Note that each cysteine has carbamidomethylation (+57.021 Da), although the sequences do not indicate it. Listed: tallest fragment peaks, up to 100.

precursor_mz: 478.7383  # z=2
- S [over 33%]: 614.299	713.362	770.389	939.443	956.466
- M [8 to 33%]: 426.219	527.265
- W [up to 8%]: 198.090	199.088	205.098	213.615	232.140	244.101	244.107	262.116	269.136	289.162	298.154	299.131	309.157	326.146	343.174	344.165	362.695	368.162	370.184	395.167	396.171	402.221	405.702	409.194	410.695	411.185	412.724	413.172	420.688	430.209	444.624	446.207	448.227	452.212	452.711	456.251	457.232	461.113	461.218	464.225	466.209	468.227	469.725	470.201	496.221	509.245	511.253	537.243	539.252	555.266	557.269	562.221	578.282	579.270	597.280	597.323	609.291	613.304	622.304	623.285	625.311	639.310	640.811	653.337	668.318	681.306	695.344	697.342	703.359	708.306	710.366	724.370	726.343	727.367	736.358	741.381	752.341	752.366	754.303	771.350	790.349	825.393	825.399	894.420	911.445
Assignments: y4-NH3^2 = 205.098 | y4^2 = 213.615 | y2 = 232.140 | b2 = 244.107 | y3 = 289.162 | internal STH = 326.146 | b3 = 343.174 | y4-NH3 = 409.194 | y4 = 426.219 | b4 = 430.209 | prec-H2O^2 = 469.725 | y5 = 527.265 | y6-NH3 = 597.280 | y6 = 614.299 | b6 = 668.318 | y7 = 713.362 | y8-H2O = 752.366 | y8 = 770.389 | prec = 956.466
Interpretation: WGVSTHGGR, 0.99
Theoretical neutral mass: 955.4624 Da | Precursor mass error: -0.4 ppm | Explained intensity: 55% | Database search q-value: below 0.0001 | Source protein: Imidazole glycerol phosphate synthase subunit HisF (hisF, B2UQA2) | Measured neutral mass: 955.462 Da | Residues whose order the peaks leave open: G8-R9

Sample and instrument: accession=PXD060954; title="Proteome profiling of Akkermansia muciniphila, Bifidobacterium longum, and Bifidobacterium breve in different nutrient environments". The origin of the sample is Akkermansia muciniphila ATCC BAA-835. The digestion used trypsin. Spectra were acquired on timsTOF Pro.